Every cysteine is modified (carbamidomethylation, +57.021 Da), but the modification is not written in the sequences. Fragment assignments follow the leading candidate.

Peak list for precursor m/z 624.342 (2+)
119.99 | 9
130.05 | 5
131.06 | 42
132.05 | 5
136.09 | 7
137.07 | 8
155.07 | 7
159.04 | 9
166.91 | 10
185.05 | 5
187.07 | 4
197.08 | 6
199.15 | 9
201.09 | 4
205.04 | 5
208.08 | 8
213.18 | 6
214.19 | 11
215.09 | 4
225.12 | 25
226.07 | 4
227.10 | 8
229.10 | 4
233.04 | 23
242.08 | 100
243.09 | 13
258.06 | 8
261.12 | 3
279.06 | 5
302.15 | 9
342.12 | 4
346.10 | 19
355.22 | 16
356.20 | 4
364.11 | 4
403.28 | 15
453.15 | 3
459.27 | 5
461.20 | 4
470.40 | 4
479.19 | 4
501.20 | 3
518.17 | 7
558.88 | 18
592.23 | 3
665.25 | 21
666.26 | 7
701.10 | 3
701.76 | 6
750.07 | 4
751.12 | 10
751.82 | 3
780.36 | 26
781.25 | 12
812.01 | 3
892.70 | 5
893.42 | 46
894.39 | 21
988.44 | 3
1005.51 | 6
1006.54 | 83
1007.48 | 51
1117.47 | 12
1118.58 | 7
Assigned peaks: y1 +K(+8) = 155.07; y2 +F = 302.15; y3 +T = 403.28; y4 +D = 518.17; y5 +F = 665.25; y6 +D = 780.36; y7 +L = 893.42; y8 +I = 1006.54; b2 +LQ = 242.08; b3 +I = 355.22; y1-H2O = 137.07; y4-NH3 = 501.20; y8-H2O = 988.44; y9-NH3 = 1117.47; y9-H2O++ = 558.88; b2-NH3 = 225.12; a2 = 214.19; imm(F) = 119.99; b3 M+1 = 356.20; y5 M+1 = 666.26; y6 M+1 = 781.25; y7 M+1 = 894.39; y8 M+1 = 1007.48; y9-NH3 M+1 = 1118.58
Proposed peptide: LQILDFDTFK(+8) [very strong, 99%]
Bond coverage: 8 of 9
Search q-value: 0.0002
Protein match: NET1-associated nuclear protein 1 (NAN1, Q02931)
Precursor neutral mass: 1246.669 Da

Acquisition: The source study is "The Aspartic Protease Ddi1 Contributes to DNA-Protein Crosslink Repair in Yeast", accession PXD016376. The sample was taken from Saccharomyces cerevisiae. Chromatin pellets in 8 M urea, reduced/alkylated, Benzonase plus LysC then trypsin digestion, C18 desalting; 50 cm C18 nano-LC (nLC1000) on Orbitrap Fusion, HCD/EThcD fragmentation, ion-trap MS/MS, SILAC quantification. Sample conditions: material: chromatin fraction. The proteins were cleaved with trypsin. For these measurements the instrument was Orbitrap Fusion and fragmentation was done by HCD. Fragment masses are of low resolution, good to about 0.5 m/z.